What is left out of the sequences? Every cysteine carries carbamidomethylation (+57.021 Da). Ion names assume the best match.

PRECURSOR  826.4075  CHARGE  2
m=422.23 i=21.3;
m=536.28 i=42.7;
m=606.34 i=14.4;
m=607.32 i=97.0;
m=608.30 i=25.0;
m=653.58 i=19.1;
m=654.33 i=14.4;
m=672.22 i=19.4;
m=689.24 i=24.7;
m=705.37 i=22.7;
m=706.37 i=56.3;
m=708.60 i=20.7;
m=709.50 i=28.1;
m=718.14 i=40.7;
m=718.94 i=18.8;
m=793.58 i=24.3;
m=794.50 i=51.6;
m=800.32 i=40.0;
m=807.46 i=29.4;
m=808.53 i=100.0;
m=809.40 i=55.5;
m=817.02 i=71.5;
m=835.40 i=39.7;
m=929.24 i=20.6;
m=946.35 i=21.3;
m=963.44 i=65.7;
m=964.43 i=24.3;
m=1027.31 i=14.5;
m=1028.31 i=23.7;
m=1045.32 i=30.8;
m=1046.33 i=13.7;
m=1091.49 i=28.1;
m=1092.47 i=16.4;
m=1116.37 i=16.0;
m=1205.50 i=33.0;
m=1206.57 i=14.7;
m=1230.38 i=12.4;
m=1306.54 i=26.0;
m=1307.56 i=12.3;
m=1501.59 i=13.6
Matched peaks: 422.23 is y4; 536.28 is y5; 607.32 is y6; 608.30 is y6 isotope; 654.33 is y12 2+; 672.22 is b6-NH3; 689.24 is b6; 706.37 is y7; 709.50 is y13-H2O 2+; 718.14 is y13 2+; 817.02 is parent-H2O 2+; 835.40 is y8; 929.24 is b8-NH3; 946.35 is b8; 963.44 is y9; 964.43 is y9 isotope; 1027.31 is b9-H2O; 1028.31 is b9-NH3; 1045.32 is b9; 1046.33 is b9 isotope; 1091.49 is y10; 1092.47 is y10 isotope; 1116.37 is b10; 1205.50 is y11; 1206.57 is y11 isotope; 1230.38 is b11; 1306.54 is y12; 1307.56 is y12 isotope; 1501.59 is b14
Proposed peptides:
#1 SEETNQQEVANSLAK(+4.03) (secure, 99%)
Monoisotopic mass: 1650.7999 Da | Precursor error: +0.4 ppm | Bond coverage: 11 of 14 | Source protein: DnaJ homolog subfamily C member 13 (DNAJC13, O75165) | Position in protein: 1566-1580 | Precursor neutral mass: 1650.800 Da | Order not shown by the fragments: S1-E2, S12-A14

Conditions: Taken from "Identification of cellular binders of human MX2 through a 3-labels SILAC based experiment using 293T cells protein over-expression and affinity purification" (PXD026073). Source organism: Homo sapiens. SILAC-labelled 293T cells transfected with tagged constructs; streptavidin affinity purification; pooled samples on SDS-PAGE, in-gel trypsin digestion; nanoLC C18 reversed phase, Orbitrap Velos Pro, data-dependent Top20 CID. Conditions of this sample: strain: 293T; material: cell lysate; extract: streptavidin affinity purification. The digesting enzyme was trypsin. Analysis was carried out on LTQ Orbitrap Velos. The fragment scans are low resolution (about ±0.5 m/z).